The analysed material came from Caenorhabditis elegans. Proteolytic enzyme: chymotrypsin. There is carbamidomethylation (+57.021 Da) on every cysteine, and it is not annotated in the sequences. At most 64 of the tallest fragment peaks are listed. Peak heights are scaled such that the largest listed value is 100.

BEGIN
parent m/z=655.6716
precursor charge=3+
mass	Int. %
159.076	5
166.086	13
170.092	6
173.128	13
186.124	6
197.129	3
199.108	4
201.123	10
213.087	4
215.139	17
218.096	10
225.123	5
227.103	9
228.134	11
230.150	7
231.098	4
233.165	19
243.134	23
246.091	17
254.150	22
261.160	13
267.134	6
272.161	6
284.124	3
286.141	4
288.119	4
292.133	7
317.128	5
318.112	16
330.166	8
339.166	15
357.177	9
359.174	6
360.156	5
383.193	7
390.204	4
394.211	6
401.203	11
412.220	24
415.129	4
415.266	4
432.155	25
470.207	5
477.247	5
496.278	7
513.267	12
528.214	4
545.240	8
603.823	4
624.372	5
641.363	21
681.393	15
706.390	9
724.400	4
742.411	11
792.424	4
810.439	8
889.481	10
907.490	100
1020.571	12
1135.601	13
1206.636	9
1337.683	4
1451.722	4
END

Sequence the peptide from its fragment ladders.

The precursor appears at m/z 655.6716 with charge 3+; its neutral mass is 1963.993 Da.

y series, C-terminal end first, starting from the mass of water plus a proton (19.018):
y1 166.086: +147.068 = F
y2 267.134: +101.048 = T
y4 496.278: +229.144 = a gap, perhaps K + T
y5 624.372: +128.094 = K
y6 681.393: +57.021 = G
y7 810.439: +129.046 = E
y8 907.490: +97.051 = P
y9 1020.571: +113.081 = L/I
y10 1135.601: +115.030 = D
y11 1206.636: +71.035 = A
y12 1337.683: +131.047 = M
y13 1451.722: +114.039 = N
Whole peptide (MH+) minus the last y ion: 513.28 = residues left unassigned

b ions read from the N-terminal end; the starting point is a proton (1.007):
b2 159.076: +158.069 = a gap, perhaps A + S, or G + T
b3 272.161: +113.085 = L/I
b4 401.203: +129.042 = E

Between the cleavages of b 401.203 and y 1451.722, by the precursor mass: 113.08 = L/I

Combined: <gap 158.069>LELNMADLPEGK<gap 229.144>TF. These steps give only the mass of each gap. Read L as L or I.

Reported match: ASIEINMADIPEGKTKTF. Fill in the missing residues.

158.069 = AS (calculated 158.069)
229.144 = TK (calculated 229.143)
Peptide mass: 1963.992 Da (calculated).

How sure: secure
Labelled peaks:
y1 166.086
y2 267.134
y4 496.278
y5 624.372
y6 681.393
y7 810.439
y8 907.490
y9 1020.571
y10 1135.601
y11 1206.636
y11(2+) 603.823
y12 1337.683
y13 1451.722
b2 159.076
b3 272.161
b4 401.203
y7-H2O 792.424
y8-H2O 889.481
b3-H2O 254.150
b4-H2O 383.193
PEG internal 284.124
NMA internal 317.128
MAD internal 318.112
SIE internal 330.166
EIN-H2O internal 339.166
EIN internal 357.177
INM internal 359.174
PEGK internal 412.220
GKTK internal 415.266
NMAD internal 432.155
PEGKT internal 513.267
PEGKTK internal 641.363